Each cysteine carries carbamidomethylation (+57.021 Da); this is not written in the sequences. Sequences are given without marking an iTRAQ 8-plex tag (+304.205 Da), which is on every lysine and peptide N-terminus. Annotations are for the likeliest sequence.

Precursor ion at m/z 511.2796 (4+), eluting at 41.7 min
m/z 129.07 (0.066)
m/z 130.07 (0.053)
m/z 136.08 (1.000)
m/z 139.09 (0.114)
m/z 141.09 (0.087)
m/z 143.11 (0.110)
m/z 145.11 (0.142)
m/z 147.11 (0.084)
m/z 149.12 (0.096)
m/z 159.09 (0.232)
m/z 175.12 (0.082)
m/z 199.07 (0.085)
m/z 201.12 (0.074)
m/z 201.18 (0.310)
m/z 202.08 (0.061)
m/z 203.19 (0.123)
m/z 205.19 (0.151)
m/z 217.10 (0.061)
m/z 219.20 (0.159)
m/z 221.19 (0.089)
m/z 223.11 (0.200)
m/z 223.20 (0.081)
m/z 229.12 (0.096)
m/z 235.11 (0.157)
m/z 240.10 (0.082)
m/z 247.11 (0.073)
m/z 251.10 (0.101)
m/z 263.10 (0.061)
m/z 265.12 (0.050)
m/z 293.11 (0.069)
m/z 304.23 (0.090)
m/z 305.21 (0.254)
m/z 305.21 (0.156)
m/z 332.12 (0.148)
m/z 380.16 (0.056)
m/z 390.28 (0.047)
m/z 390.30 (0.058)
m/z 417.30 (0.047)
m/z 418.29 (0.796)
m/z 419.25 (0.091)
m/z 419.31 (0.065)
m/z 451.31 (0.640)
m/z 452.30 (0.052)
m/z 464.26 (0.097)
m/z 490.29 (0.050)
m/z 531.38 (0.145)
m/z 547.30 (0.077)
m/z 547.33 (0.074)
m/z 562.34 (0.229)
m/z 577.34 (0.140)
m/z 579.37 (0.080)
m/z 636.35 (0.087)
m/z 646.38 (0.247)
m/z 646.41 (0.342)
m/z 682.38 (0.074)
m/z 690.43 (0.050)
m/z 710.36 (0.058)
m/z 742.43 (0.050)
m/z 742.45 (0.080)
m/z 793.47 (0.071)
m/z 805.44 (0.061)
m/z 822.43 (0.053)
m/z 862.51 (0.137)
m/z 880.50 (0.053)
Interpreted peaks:
451.31  y1 +K
579.37  y2 +Q
742.43  y3 +Y
418.29  b1 +L
531.38  b2 +L
646.41  b3 +D
793.47  b4 +F
880.50  b5 +S
562.34  y2-NH3
862.51  b5-H2O
390.30  a1
201.12  internal-LD-CO
223.11  internal-SY-CO
229.12  internal-LD
235.11  internal-FS
251.10  internal-SY
263.10  internal-DF
265.12  internal-YE-CO
293.11  internal-YE
136.08  Y immonium
305.21  cleaved tag
Peptide call: LLDFSYEQYQK (almost certain, 99%)
PTMs: only the fixed ones; Formula: C81[13C]14H144N20[15N]2O27; Monoisotopic mass: 2041.0982 Da; Error: -4.3 ppm; Share of listed intensity explained: 51%; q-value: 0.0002; From protein: Nicalin (NCLN, A0ABI8ARF0); Position in protein: 89-99; Taxon: Felis catus; Measured neutral mass: 2041.089 Da

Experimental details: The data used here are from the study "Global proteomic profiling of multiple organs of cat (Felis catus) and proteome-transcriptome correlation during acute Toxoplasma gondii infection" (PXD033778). Species sampled: Felis catus. The sample: time: 7 days post-infection. Protein cleavage by trypsin. Analysis was carried out on TripleTOF 5600.